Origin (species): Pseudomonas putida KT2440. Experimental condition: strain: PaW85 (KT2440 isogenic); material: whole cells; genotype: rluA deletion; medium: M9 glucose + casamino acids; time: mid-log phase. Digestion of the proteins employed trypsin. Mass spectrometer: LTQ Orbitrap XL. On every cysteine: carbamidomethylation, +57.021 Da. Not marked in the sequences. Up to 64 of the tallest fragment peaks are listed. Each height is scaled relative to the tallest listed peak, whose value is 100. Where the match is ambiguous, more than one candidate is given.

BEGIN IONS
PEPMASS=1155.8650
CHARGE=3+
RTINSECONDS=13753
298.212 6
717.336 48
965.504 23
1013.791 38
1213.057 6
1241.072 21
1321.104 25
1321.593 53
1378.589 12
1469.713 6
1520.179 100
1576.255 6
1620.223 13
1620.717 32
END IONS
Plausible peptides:
1. LIAEPWDCGPGGYQVGNFAPGWAEWNDRFR | 60%
Labelled peaks: 717.336 -> y11(2+) | 1241.072 -> y22(2+) | 1321.104 -> y23(2+) | 1378.589 -> y24(2+) | 1520.179 -> y26(2+) | 1620.223 -> y28(2+) | 298.212 -> b3 | 1620.717 -> y28(2+) iso1